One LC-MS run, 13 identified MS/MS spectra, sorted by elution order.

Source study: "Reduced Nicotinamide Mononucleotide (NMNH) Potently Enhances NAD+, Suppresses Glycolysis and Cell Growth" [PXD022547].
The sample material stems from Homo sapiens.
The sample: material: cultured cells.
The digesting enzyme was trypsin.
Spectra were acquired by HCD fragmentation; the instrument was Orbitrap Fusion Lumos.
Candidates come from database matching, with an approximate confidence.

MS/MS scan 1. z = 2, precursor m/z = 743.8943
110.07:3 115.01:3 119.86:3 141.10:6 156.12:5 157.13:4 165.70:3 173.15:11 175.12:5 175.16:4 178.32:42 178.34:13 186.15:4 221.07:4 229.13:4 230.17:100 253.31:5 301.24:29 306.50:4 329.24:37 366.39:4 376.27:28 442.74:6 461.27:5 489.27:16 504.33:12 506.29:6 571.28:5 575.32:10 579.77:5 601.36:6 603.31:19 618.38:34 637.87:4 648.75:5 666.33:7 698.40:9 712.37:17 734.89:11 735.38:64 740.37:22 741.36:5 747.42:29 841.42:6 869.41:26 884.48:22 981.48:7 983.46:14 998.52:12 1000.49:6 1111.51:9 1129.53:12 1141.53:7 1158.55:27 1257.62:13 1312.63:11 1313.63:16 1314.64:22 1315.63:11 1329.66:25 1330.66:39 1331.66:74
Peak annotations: y1 376.27 | y2 504.33 | y3 618.38 | y4 747.42 | y5 884.48 | y5^2 442.74 | y6 998.52 | y7 1158.55 | y7^2 579.77 | b1 329.24 | b2 489.27 | b3 603.31 | b4 740.37 | b5 869.41 | b6 983.46 | b7 1111.51 | y3-NH3 601.36 | y6-NH3 981.48 | y7-NH3 1141.53 | a1 301.24 | a3 575.32 | a4 712.37 | a5 841.42 | p-H2O^2 734.89 | p-NH3^2 735.38 | imm. H 110.07 | whole tag 230.17
Candidates, best first:
1. (+229.16)-VC(+57.02)NHENQK(+229.16) (prob. 99%)
Modified residues: a TMT 6/10/11-plex tag on the N-terminus, carbamidomethylation on C2 and a TMT 6/10/11-plex tag on K8
Calculated monoisotopic mass: 1485.7764 Da
Share of listed intensity explained: 59%
Cleavages seen: 7 of 7
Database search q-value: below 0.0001
Protein match: Protein diaphanous homolog 3 (DIAPH3, Q9NSV4)
Protein positions: 1103-1110

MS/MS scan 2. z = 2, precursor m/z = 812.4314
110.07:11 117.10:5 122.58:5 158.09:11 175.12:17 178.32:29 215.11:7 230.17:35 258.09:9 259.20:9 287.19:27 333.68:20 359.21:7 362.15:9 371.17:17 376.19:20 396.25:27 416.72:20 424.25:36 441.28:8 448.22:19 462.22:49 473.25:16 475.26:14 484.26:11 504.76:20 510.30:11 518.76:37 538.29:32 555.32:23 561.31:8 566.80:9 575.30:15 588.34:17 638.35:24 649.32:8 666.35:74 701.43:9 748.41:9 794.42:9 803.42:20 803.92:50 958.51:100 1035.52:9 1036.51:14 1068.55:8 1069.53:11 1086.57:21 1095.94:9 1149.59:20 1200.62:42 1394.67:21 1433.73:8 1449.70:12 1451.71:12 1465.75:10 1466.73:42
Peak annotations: y1 175.12 | y4 376.19 | y5 475.26 | y6 588.34 | y7 701.43 | y9 958.51 | y10 1086.57 | y11 1200.62 | b1 287.19 | b2 424.25 | b3 538.29 | b4 666.35 | b6^2 462.22 | b7 1036.51 | b7^2 518.76 | b8 1149.59 | b8^2 575.30 | y1-NH3 158.09 | y2-NH3 215.11 | y10-H2O 1068.55 | y10-NH3 1069.53 | b4-NH3 649.32 | b8-NH3^2 566.80 | a1 259.20 | a2 396.25 | a3 510.30 | a4 638.35 | p-H2O^2 803.42 | p-NH3^2 803.92 | PC(+57.02) internal 258.09 | PC(+57.02)L internal 371.17 | PC(+57.02)LL internal 484.26 | imm. H 110.07 | whole tag 230.17
Candidates, best first:
1. (+229.16)-GHNQPC(+57.02)LLVGSGR (prob. 99%)
Modified residues: a TMT 6/10/11-plex tag on the N-terminus and carbamidomethylation on C6
Calculated monoisotopic mass: 1622.8514 Da
Share of listed intensity explained: 71%
Cleavages seen: 9 of 12
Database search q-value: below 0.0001
Protein match: Multifunctional protein CAD (CAD, P27708)
Protein positions: 275-287

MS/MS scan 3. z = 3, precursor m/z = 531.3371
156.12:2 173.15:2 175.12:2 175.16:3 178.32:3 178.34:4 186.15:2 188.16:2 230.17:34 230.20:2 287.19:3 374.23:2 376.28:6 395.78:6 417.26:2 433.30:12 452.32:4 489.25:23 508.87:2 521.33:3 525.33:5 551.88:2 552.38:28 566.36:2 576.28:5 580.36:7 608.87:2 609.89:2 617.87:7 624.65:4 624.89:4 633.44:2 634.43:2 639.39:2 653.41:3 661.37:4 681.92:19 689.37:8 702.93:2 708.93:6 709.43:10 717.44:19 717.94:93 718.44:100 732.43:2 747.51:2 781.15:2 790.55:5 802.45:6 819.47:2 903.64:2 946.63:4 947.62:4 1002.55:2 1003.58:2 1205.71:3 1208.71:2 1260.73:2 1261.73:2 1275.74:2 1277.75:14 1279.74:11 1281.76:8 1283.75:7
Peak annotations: y1 376.28 | y2 433.30 | y3 790.55 | y3^2 395.78 | y4 903.64 | y4^2 452.32 | y5^2 508.87 | y6^2 552.38 | y7^2 609.89 | y8^2 653.41 | b1 287.19 | b2 374.23 | b3 489.25 | b4 576.28 | b5 689.37 | b6 802.45 | b7^2 580.36 | b8^2 608.87 | a5 661.37 | p-H2O^3 525.33 | whole tag 230.17
Candidates, best first:
1. (+229.16)-GSDSLIK(+229.16)GK(+229.16) (prob. 99%)
Modified residues: a TMT 6/10/11-plex tag on the N-terminus, a TMT 6/10/11-plex tag on K7 and a TMT 6/10/11-plex tag on K9
Calculated monoisotopic mass: 1590.9913 Da
Share of listed intensity explained: 31%
Cleavages seen: 8 of 8
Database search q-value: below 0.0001
Protein match: Prohibitin-2 (PHB2, Q99623)
Protein positions: 290-298

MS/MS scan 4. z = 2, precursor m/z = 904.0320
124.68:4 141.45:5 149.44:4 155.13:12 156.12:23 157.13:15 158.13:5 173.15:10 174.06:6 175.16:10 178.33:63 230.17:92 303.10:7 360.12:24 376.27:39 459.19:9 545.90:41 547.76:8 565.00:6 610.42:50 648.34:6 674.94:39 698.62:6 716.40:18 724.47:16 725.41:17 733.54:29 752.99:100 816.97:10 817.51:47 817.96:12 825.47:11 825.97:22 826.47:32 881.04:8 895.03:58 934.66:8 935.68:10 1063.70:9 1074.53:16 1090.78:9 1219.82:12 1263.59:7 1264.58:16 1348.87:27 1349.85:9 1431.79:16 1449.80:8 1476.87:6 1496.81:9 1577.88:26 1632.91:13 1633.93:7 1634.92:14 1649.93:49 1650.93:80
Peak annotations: y1 376.27 | y2 733.54 | y3 1090.78 | y4 1219.82 | y4^2 610.42 | y5 1348.87 | y5^2 674.94 | y6^2 724.47 | y7^2 752.99 | y8^2 817.51 | b1 174.06 | b2 303.10 | b3 360.12 | b4 459.19 | b7 1074.53 | b8 1431.79 | b8^2 716.40 | p-H2O^2 895.03 | whole tag 230.17
Candidates, best first:
1. (+42.01)-MEGVEEK(+229.16)K(+229.16)K(+229.16) (prob. 99%)
Modified residues: acetylation on the N-terminus, a TMT 6/10/11-plex tag on K7, a TMT 6/10/11-plex tag on K8 and a TMT 6/10/11-plex tag on K9
Calculated monoisotopic mass: 1806.0530 Da
Share of listed intensity explained: 51%
Cleavages seen: 8 of 8
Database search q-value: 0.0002
Protein match: Large ribosomal subunit protein uL30 (RPL7, P18124)
Protein positions: 1-9

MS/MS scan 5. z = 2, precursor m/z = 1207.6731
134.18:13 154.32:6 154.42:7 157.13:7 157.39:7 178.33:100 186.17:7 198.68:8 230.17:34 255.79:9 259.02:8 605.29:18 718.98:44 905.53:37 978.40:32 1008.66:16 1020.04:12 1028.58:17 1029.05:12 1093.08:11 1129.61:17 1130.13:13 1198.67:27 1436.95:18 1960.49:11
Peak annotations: y4 1008.66 | y6 1436.95 | y6^2 718.98 | y9^2 905.53 | y11^2 1028.58 | b3 605.29 | b6 978.40 | b11^2 1020.04 | p-H2O^2 1198.67 | whole tag 230.17
Candidates, best first:
1. (+229.16)-EMDEEDK(+229.16)AFK(+229.16)QK(+229.16) (prob. 90%)
Modified residues: a TMT 6/10/11-plex tag on the N-terminus, a TMT 6/10/11-plex tag on K7, a TMT 6/10/11-plex tag on K10 and a TMT 6/10/11-plex tag on K12
Calculated monoisotopic mass: 2413.3334 Da
Share of listed intensity explained: 52%
Cleavages seen: 5 of 11
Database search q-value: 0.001
Protein match: Translation machinery-associated protein 7 (TMA7, Q9Y2S6)
Protein positions: 21-32

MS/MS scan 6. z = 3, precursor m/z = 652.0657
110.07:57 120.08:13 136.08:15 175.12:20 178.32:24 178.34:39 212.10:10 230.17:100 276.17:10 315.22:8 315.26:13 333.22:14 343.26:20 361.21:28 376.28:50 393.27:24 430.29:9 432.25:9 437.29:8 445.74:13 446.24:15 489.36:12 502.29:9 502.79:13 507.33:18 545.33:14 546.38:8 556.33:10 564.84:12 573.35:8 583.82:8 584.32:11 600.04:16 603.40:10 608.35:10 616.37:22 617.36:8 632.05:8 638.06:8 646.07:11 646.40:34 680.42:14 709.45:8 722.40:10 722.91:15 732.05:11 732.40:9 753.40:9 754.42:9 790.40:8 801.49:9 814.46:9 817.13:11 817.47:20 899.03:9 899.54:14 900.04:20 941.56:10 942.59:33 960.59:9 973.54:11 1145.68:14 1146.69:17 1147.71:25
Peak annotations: y1 175.12 | y3^2 315.22 | y4^2 393.27 | y6^2 507.33 | y7^2 564.84 | b1 343.26 | b7 941.56 | y7-NH3^2 556.33 | a1 315.26 | p-H2O^3 646.07 | p-NH3^3 646.40 | whole tag 230.17
Candidates, best first:
1. (+229.16)-LLAAIDDIDRPK(+229.16)R (prob. 99%)
Modified residues: a TMT 6/10/11-plex tag on the N-terminus and a TMT 6/10/11-plex tag on K12
Calculated monoisotopic mass: 1953.1777 Da
Share of listed intensity explained: 27%
Cleavages seen: 6 of 12
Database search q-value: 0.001
Protein match: Syndetin (VPS50, Q96JG6)
Protein positions: 952-964

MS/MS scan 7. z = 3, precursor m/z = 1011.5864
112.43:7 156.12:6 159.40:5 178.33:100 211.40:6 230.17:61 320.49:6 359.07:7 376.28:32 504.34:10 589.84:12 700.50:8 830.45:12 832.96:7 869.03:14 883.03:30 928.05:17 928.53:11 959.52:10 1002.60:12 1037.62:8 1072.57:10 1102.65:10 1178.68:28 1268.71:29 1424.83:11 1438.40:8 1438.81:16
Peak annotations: y1 376.28 | y2 504.34 | y4 830.45 | y5 959.52 | y6 1072.57 | y8 1268.71 | y11^2 928.05 | b6 1178.68 | b6^2 589.84 | b9^2 883.03 | b12^2 1037.62 | whole tag 230.17
Candidates, best first:
1. (+229.16)-LK(+229.16)AYEDQTK(+229.16)PVLEYYQK(+229.16) (prob. 90%)
Modified residues: a TMT 6/10/11-plex tag on the N-terminus, a TMT 6/10/11-plex tag on K2, a TMT 6/10/11-plex tag on K9 and a TMT 6/10/11-plex tag on K17
Calculated monoisotopic mass: 3031.7405 Da
Share of listed intensity explained: 53%
Cleavages seen: 7 of 16
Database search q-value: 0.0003
Protein match: GTP:AMP phosphotransferase AK3, mitochondrial (AK3, Q9UIJ7)
Protein positions: 173-189

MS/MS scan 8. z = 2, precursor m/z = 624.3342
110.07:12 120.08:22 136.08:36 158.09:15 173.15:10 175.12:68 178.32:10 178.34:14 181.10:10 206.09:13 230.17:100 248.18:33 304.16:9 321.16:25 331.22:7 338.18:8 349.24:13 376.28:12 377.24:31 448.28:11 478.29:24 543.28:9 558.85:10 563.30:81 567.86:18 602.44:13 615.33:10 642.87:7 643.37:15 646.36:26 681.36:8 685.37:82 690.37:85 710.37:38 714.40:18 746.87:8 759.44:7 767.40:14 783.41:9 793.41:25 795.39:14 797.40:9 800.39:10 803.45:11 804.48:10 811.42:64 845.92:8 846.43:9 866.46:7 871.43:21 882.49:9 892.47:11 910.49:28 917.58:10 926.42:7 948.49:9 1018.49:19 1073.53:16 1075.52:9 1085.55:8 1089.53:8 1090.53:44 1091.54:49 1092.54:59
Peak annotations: y1 175.12 | y2 338.18 | y5 685.37 | y6 800.39 | y7 871.43 | b1 377.24 | b2 448.28 | b3 563.30 | b4 710.37 | b5 811.42 | b6 910.49 | y1-NH3 158.09 | y2-NH3 321.16 | b5-H2O 793.41 | b6-H2O 892.47 | a1 349.24 | a6 882.49 | p-H2O^2 615.33 | imm. F 120.08 | imm. Y 136.08 | whole tag 230.17
Candidates, best first:
1. (+229.16)-FADFTVYR (prob. 99%)
Modified residues: a TMT 6/10/11-plex tag on the N-terminus
Calculated monoisotopic mass: 1246.6549 Da
Share of listed intensity explained: 50%
Cleavages seen: 7 of 7
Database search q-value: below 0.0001
Protein match: Protein AATF (AATF, Q9NY61)
Protein positions: 356-363

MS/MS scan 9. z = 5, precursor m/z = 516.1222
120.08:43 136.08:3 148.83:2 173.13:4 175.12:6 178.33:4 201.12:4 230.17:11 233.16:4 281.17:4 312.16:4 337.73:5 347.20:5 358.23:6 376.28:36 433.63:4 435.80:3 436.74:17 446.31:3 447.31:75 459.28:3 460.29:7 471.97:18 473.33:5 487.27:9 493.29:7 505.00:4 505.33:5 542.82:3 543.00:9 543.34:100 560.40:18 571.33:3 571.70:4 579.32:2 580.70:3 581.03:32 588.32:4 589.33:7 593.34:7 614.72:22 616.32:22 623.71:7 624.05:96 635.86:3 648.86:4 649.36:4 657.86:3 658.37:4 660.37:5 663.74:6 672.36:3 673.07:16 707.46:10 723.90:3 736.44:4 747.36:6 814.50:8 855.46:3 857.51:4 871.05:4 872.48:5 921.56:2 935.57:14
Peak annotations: y1 376.28 | y2 447.31 | y3 560.40 | y4 707.46 | b2^2 337.73 | b4^2 435.80 | b6^3 433.63 | b7^3 471.97 | b8^3 505.00 | b9^2 814.50 | b9^3 543.34 | b10^2 871.05 | b10^3 581.03 | b11^2 935.57 | b11^3 624.05 | b12^3 673.07 | imm. F 120.08 | whole tag 230.17 | b8^3 iso1 505.33
Candidates, best first:
1. (+229.16)-K(+229.16)SPVAK(+229.16)DVDLEFLAK(+229.16) (prob. 99%)
Modified residues: a TMT 6/10/11-plex tag on the N-terminus, a TMT 6/10/11-plex tag on K1, a TMT 6/10/11-plex tag on K6 and a TMT 6/10/11-plex tag on K15
Calculated monoisotopic mass: 2575.5761 Da
Share of listed intensity explained: 67%
Cleavages seen: 11 of 14
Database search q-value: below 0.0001
Protein match: Transitional endoplasmic reticulum ATPase (VCP, P55072)
Protein positions: 663-677

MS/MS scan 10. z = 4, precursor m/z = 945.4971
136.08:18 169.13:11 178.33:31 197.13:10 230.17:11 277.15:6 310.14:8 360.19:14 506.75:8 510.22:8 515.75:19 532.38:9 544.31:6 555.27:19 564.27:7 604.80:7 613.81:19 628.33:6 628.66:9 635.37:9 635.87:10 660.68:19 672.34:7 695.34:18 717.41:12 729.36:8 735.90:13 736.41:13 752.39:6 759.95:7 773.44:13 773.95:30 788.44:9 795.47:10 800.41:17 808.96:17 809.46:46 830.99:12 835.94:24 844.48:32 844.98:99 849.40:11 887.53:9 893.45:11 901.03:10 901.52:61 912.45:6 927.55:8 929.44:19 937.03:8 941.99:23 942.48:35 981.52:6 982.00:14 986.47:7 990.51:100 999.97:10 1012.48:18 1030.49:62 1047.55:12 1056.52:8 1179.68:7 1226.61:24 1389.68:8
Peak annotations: y2 532.38 | y8 1179.68 | y11^2 735.90 | y13^2 835.94 | y14^2 893.45 | y15^2 941.99 | y15^3 628.33 | y16^2 990.51 | y16^3 660.68 | b4 672.34 | b5 729.36 | b6 800.41 | b7 929.44 | b8 1030.49 | b10 1226.61 | b11 1389.68 | y16-H2O^2 981.52 | y16-NH3^2 982.00 | b8-H2O 1012.48 | PPD internal 310.14 | PVY internal 360.19 | PPDAE internal 510.22 | imm. Y 136.08 | whole tag 230.17 | y15^3 iso1 628.66 | y11^2 iso1 736.41 | y15^2 iso1 942.48
Candidates, best first:
1. (+229.16)-SPEEGAETPVYLALLPPDAEGPHGQFVSEK(+229.16)R (prob. 85%)
Modified residues: a TMT 6/10/11-plex tag on the N-terminus and a TMT 6/10/11-plex tag on K30
Calculated monoisotopic mass: 3777.9619 Da
Share of listed intensity explained: 45%
Cleavages seen: 14 of 30
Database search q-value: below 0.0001
Protein match: Carbonyl reductase [NADPH] 1 (CBR1, P16152)
Protein positions: 243-273

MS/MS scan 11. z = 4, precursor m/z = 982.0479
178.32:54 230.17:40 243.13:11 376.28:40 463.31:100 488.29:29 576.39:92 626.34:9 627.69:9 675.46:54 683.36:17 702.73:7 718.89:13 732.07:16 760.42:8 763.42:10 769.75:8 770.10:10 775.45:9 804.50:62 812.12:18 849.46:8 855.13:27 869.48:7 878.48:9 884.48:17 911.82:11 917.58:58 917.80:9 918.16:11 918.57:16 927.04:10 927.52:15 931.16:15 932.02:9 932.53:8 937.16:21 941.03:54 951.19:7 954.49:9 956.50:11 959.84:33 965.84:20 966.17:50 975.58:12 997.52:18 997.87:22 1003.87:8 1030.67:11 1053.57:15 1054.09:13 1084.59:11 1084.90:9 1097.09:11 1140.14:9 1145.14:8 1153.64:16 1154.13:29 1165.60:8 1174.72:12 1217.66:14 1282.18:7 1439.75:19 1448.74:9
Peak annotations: y1 376.28 | y2 463.31 | y3 576.39 | y4 675.46 | y5 804.50 | y6 917.58 | y7 1030.67 | y9 1174.72 | b4^2 488.29 | b6^2 626.34 | b7^2 683.36 | b8^2 718.89 | b10^2 941.03 | b10^3 627.69 | b12^3 702.73 | b13^2 1097.09 | b14^2 1153.64 | b15^3 812.12 | b16^2 1282.18 | b16^3 855.13 | b20^3 965.84 | b10-H2O^2 932.02 | b20-NH3^2 1439.75 | IE internal 243.13 | whole tag 230.17 | b20^3 iso1 966.17 | b14^2 iso1 1154.13
Candidates, best first:
1. (+229.16)-K(+229.16)IC(+57.02)DFENASK(+229.16)PQSIQESTGSIIEVLSK(+229.16) (prob. 99%)
Modified residues: a TMT 6/10/11-plex tag on the N-terminus, a TMT 6/10/11-plex tag on K1, carbamidomethylation on C3, a TMT 6/10/11-plex tag on K10 and a TMT 6/10/11-plex tag on K27
Calculated monoisotopic mass: 3924.1689 Da
Share of listed intensity explained: 63%
Cleavages seen: 18 of 26
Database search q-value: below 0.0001
Protein match: Peroxisomal multifunctional enzyme type 2 (HSD17B4, P51659)
Protein positions: 275-301

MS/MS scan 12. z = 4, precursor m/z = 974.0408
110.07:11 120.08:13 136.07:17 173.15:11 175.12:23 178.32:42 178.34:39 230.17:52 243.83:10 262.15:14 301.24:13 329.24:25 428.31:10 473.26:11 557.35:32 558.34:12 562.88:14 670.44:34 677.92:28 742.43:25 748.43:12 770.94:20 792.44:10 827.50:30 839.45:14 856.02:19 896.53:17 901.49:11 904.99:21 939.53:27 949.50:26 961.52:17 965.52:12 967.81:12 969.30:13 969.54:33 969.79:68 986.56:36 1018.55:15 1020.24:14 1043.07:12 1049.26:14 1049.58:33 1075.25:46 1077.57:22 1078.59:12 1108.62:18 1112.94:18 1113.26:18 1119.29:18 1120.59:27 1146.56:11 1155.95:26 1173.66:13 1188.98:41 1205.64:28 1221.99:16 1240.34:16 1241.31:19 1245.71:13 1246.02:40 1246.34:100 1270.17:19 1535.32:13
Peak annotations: y1 175.12 | y2 262.15 | y6 748.43 | y8 949.50 | y9 1077.57 | y13^2 839.45 | y14^2 904.99 | y15^2 961.52 | y16^2 1018.55 | y18^2 1120.59 | y20^2 1205.64 | y21^2 1270.17 | y25^3 1075.25 | y26^3 1112.94 | y27^3 1155.95 | y28^3 1188.98 | b1 329.24 | b2 428.31 | b3 557.35 | b4 670.44 | b6^2 562.88 | b8^2 677.92 | b9^2 742.43 | b10^2 770.94 | b11^2 827.50 | b12^2 856.02 | b14^2 986.56 | b16^2 1108.62 | b19^3 896.53 | b20^3 939.53 | b22^3 1020.24 | b23^3 1049.26 | b25^3 1119.29 | b26^3 1173.66 | b28^3 1240.34 | a1 301.24 | p-H2O^4 969.54 | p-NH3^4 969.79 | imm. F 120.08 | imm. Y 136.07 | whole tag 230.17
Candidates, best first:
1. (+229.16)-VVELPK(+229.16)TEEGLGFNIMGGK(+229.16)EQNSPIYISR (prob. 99%)
Modified residues: a TMT 6/10/11-plex tag on the N-terminus, a TMT 6/10/11-plex tag on K6 and a TMT 6/10/11-plex tag on K19
Calculated monoisotopic mass: 3892.1377 Da
Share of listed intensity explained: 67%
Cleavages seen: 23 of 28
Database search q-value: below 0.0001
Protein match: Protein lin-7 homolog C (LIN7C, Q9NUP9)
Protein positions: 93-121

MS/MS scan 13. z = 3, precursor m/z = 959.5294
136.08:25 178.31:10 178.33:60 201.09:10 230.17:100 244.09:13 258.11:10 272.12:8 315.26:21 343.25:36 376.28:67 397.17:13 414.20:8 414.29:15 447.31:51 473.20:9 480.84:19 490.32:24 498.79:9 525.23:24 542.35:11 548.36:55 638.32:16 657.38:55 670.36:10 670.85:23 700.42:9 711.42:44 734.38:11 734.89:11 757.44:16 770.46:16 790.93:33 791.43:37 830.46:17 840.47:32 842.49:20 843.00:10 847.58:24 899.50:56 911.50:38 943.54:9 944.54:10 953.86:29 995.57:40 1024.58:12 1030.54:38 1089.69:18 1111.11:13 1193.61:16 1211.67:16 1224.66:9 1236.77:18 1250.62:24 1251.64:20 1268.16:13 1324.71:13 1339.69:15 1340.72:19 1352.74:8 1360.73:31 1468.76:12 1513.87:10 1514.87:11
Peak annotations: y1 376.28 | y2 490.32 | y3 847.58 | y4^2 480.84 | y5 1089.69 | y6 1236.77 | y7^2 700.42 | y8 1513.87 | y8^2 757.44 | y10^2 842.49 | b1 343.25 | b2 414.29 | b3 542.35 | b4 657.38 | b5 770.46 | b6 899.50 | b7 1030.54 | b8 1193.61 | b9 1250.62 | a1 315.26 | p-NH3^3 953.86 | imm. Y 136.08 | whole tag 230.17 | y8 iso1 1514.87
Candidates, best first:
1. (+229.16)-IAQDLEMYGINYFEIK(+229.16)NK(+229.16) (prob. 99%)
Modified residues: a TMT 6/10/11-plex tag on the N-terminus, a TMT 6/10/11-plex tag on K16 and a TMT 6/10/11-plex tag on K18
Calculated monoisotopic mass: 2875.5762 Da
Share of listed intensity explained: 46%
Cleavages seen: 17 of 17
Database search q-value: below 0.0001
Protein match: Ezrin (EZR, P15311)
Protein positions: 194-211